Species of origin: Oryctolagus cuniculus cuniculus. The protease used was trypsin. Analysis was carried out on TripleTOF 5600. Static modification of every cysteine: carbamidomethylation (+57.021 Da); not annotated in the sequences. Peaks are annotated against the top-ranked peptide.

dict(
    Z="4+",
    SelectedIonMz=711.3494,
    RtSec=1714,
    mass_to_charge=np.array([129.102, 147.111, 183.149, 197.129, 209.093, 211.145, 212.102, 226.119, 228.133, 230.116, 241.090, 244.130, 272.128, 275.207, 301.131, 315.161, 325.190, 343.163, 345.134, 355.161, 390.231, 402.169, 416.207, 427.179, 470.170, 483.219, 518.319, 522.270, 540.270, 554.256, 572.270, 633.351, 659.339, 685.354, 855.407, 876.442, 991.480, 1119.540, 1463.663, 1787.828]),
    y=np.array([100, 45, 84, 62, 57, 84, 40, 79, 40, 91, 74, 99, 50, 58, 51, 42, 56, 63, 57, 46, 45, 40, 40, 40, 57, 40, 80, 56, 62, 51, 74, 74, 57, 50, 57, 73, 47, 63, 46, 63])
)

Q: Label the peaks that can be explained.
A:
| m/z | ion |
|---|---|
| 129.102 | y1-H2O |
| 147.111 | y1 |
| 212.102 | b2-H2O |
| 228.133 | internal GVA |
| 230.116 | b2 |
| 275.207 | y2 |
| 325.190 | internal PLN |
| 343.163 | internal DGVA |
| 345.134 | b3 |
| 390.231 | y3 |
| 402.169 | b4 |
| 483.219 | b5-H2O |
| 554.256 | b6-H2O |
| 572.270 | b6 |
| 633.351 | y5 |
| 685.354 | b7 |
| 876.442 | y7 |
| 991.480 | y8 |
| 1119.540 | y10 |
| 1463.663 | y13 |
| 1787.828 | y16 |

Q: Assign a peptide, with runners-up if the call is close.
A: TQDGVALEIQPLNSQEGADNEDKDKK, 99%

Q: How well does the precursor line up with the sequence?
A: Theoretical m/z = 711.3480, thus error = +2.0 ppm.